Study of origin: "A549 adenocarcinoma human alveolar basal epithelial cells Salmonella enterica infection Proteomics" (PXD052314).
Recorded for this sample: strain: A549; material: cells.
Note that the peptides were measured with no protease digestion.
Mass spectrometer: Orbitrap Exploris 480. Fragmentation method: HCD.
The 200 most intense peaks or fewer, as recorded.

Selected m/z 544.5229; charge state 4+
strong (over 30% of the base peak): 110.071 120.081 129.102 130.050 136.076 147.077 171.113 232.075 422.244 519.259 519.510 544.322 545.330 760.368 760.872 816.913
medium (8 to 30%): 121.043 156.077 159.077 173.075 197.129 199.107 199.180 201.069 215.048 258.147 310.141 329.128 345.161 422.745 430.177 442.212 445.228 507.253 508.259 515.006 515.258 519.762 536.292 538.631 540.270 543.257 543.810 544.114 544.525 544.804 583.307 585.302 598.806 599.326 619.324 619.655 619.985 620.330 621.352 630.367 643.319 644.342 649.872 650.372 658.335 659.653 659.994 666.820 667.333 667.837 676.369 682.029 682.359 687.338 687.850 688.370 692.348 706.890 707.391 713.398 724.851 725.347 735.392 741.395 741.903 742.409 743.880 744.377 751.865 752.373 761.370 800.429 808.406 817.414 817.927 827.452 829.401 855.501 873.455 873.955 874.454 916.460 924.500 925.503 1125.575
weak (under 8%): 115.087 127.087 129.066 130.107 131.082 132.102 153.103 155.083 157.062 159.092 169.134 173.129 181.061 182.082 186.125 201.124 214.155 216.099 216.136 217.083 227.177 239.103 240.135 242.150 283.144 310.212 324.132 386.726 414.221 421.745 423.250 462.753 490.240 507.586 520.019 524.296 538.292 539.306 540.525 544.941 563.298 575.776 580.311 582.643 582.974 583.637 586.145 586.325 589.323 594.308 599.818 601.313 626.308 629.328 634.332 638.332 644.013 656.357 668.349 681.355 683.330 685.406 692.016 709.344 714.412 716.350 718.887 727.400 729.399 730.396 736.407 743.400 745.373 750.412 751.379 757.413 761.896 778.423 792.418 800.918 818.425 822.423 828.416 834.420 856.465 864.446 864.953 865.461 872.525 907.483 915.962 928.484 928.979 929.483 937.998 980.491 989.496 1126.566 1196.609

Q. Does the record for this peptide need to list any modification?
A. No, none.

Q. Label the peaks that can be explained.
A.
| m/z | ion |
|---|---|
| 110.071 | imm H |
| 120.081 | imm F |
| 129.066 | y1-H2O |
| 130.050 | y1-NH3 |
| 136.076 | imm Y |
| 147.077 | y1 |
| 171.113 | a2 |
| 199.107 | b2 |
| 310.141 | y2 |
| 324.132 | int(ADH) |
| 329.128 | int(PCQ) |
| 345.161 | int(CQL) |
| 414.221 | y6^2 |
| 430.177 | b4 |
| 442.212 | int(PCQL) |
| 445.228 | y11^3 |
| 462.753 | y7^2 |
| 490.240 | b9^2 |
| 507.253 | y13^3 |
| 507.586 | y13^3 13C |
| 519.259 | y18^4 |
| 519.510 | y18^4 13C |
| 519.762 | y18^4 13C2 |
| 540.270 | p-NH3^4 |
| 540.525 | p-NH3^4 13C |
| 544.525 | p^4 |
| 563.298 | y9^2 |
| 582.643 | y15^3 |
| 582.974 | y15^3 13C |
| 583.307 | y15^3 13C2 |
| 583.637 | y15^3 13C3 |
| 585.302 | y4 |
| 598.806 | y10^2 |
| 638.332 | b6-H2O |
| 656.357 | b6 |
| 658.335 | y11-H2O^2 |
| 659.653 | y17^3 |
| 667.333 | y11^2 |
| 667.837 | y11^2 13C |
| 692.016 | y18^3 |
| 713.398 | y5 |
| 716.350 | y12-NH3^2 |
| 724.851 | y12^2 |
| 725.347 | y12^2 13C |
| 751.865 | y13-NH3^2 |
| 752.373 | y13-NH3^2 13C |
| 760.368 | y13^2 |
| 760.872 | y13^2 13C |
| 761.370 | y13^2 13C2 |
| 778.423 | int(PNKKFY) |
| 808.406 | y14-NH3^2 |
| 816.913 | y14^2 |
| 817.414 | y14^2 13C |
| 827.452 | y6 |
| 864.446 | y15-H2O^2 |
| 864.953 | y15-NH3^2 |
| 865.461 | y15-NH3^2 13C |
| 873.455 | y15^2 |
| 873.955 | y15^2 13C |
| 874.454 | y15^2 13C2 |
| 907.483 | y7-NH3 |
| 924.500 | y7 |
| 925.503 | y7 13C |
| 928.484 | y16-H2O^2 |
| 928.979 | y16-H2O^2 13C |
| 929.483 | y16-H2O^2 13C2 |
| 980.491 | y17-NH3^2 |
| 1125.575 | y9 |
| 1196.609 | y10 |

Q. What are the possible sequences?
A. TPCQLLADHANSPNKKFYQ
P(correct): 99%
Lower-ranked matches: none close